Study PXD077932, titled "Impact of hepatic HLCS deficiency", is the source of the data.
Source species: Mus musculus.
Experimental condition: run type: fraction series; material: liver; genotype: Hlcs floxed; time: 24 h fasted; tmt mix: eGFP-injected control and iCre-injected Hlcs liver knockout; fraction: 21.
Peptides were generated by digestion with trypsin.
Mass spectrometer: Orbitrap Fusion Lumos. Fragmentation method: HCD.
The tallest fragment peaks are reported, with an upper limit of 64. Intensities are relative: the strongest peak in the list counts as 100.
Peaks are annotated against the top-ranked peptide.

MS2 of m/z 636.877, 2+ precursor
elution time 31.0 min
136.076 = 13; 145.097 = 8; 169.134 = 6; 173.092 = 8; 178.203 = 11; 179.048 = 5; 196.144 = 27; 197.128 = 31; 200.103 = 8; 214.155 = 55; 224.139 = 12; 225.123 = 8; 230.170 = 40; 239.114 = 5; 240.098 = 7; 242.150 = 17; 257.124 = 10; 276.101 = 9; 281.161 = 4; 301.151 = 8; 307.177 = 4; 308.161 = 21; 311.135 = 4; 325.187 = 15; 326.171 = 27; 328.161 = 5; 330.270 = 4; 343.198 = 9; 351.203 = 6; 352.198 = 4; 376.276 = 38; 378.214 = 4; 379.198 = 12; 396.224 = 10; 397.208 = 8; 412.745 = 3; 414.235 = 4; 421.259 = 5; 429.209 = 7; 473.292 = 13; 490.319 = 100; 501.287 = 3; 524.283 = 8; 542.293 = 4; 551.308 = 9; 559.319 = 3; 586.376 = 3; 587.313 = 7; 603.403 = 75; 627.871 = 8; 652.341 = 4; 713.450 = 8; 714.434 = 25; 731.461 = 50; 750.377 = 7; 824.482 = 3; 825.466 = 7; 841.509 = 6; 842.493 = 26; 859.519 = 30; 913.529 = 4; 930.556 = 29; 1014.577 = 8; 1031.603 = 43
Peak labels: 490.32 -> y2; 603.40 -> y3; 214.16 -> a2; 731.46 -> y4; 1031.60 -> y7; 230.17 -> cleaved tag; 376.28 -> y1; 859.52 -> y5; 930.56 -> y6; 326.17 -> b3-NH3; 842.49 -> y5-NH3; 714.43 -> y4-NH3; 242.15 -> b2; 325.19 -> b3-H2O; 473.29 -> y2-NH3; 224.14 -> b2-H2O; 396.22 -> b4-H2O; 257.12 -> int(QQ); 343.20 -> b3; 225.12 -> b2-NH3; 173.09 -> int(TA); 713.45 -> y4-H2O; 627.87 -> prec-H2O²⁺; 301.15 -> int(TAQ); 1014.58 -> y7-NH3; 145.10 -> int(TA-CO); 200.10 -> int(AQ); 397.21 -> b4-NH3; 524.28 -> b5-H2O; 429.21 -> int(TAQQ); 328.16 -> int(AQQ); 542.29 -> b5; 414.24 -> b4; 652.34 -> b6-H2O; 913.53 -> y6-NH3; 586.38 -> y3-NH3
Assignment: QITAQQINK[TMT6plex]
Match confidence: high
Molecular formula: C52[13C]4H98N15[15N]O17
Bonds covered: 7 of 8
Order not fixed by the main ion series: Q1-I2